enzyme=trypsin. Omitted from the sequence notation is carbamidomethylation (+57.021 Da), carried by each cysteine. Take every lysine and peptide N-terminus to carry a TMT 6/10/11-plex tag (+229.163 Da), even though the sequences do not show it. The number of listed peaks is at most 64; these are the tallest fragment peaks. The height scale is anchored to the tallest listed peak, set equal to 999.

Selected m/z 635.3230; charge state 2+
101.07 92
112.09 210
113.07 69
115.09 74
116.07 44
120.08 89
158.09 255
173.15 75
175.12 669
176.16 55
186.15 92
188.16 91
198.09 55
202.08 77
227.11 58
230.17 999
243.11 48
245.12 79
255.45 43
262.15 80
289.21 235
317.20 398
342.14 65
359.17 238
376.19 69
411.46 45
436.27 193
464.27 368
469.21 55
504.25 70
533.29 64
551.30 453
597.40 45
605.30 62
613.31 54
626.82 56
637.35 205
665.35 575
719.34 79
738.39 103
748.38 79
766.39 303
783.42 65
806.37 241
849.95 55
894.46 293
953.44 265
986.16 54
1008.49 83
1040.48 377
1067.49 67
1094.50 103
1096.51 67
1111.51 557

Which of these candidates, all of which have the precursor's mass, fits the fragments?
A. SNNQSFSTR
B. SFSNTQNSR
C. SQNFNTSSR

B. Per candidate, the matched b and y ions number 3 for A, 15 for B and 5 for C.

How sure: 99%
Assigned peaks:
Imm-Q	101.07
Imm-R-NH3	112.09
Imm-F	120.08
y1-NH3	158.09
y1	175.12
SN internal	202.08
whole tag	230.17
QN internal	243.11
y2-NH3	245.12
y2	262.15
a1	289.21
b1	317.20
y3-NH3	359.17
y3	376.19
a2	436.27
b2	464.27
y4	504.25
b3-H2O	533.29
b3	551.30
y5	605.30
prec-NH3^2	626.82
a4	637.35
b4	665.35
y6	719.34
a5	738.39
b5-H2O	748.38
b5	766.39
y7	806.37
b6	894.46
y8	953.44
b7	1008.49